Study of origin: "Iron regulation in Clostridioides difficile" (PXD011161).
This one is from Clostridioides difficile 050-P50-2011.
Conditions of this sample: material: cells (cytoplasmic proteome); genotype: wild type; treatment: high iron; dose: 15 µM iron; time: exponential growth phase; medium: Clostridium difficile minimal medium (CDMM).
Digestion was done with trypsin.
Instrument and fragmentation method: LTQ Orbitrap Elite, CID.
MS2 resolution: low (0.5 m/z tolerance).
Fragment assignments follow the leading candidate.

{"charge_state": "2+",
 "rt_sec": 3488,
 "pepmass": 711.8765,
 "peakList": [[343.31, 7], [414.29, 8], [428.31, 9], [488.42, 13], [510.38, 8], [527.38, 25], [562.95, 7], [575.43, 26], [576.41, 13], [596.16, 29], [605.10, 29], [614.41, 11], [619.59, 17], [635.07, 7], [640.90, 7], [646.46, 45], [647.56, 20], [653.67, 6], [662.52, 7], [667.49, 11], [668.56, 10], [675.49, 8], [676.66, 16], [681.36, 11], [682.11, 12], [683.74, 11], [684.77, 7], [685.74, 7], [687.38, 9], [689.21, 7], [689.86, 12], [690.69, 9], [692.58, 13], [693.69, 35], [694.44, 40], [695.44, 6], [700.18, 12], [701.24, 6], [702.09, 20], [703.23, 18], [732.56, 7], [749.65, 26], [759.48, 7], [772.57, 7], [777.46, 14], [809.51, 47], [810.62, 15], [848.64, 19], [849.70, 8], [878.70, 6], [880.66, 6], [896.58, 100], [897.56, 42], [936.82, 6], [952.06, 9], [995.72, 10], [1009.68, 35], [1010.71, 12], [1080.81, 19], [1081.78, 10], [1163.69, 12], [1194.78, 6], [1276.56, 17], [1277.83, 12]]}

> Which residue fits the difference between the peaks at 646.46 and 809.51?
A difference of 163.05 is observed; it matches tyrosine (Y), residue mass 163.06.

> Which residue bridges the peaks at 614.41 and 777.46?
They sit 163.05 apart, and that matches tyrosine (Y) (residue mass 163.06).

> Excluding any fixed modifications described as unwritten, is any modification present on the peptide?
Negative.

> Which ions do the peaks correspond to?
  488.42 y4
  575.43 y5 +S
  646.46 y6 +A
  809.51 y7 +Y
  896.58 y8 +S
  1009.68 y9 +L
  1080.81 y10 +A
  605.10 y11²⁺ +Q
  662.52 y12²⁺ +D
  343.31 b3 +VDQ
  414.29 b4 +A
  527.38 b5 +L
  614.41 b6 +S
  777.46 b7 +Y
  848.64 b8 +A
  1163.69 b11 +SEV
  878.70 y8-H2O
  510.38 b5-NH3
  759.48 b7-H2O
  576.41 y5 13C
  647.56 y6 13C
  810.62 y7 13C
  849.70 b8 13C
  897.56 y8 13C
  1010.71 y9 13C
  1081.78 y10 13C

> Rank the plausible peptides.
VDQALSYASEVIK (prob. 99%)

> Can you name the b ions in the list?
b3, b4, b5, b6, b7, b8 and b11.

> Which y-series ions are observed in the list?
y4, y5, y6, y7, y8, y9, y10, y11 and y12.

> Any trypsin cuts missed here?
There are none.

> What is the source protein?
Alanine--tRNA ligase (alaS, Q18BE7), residues 863 to 875.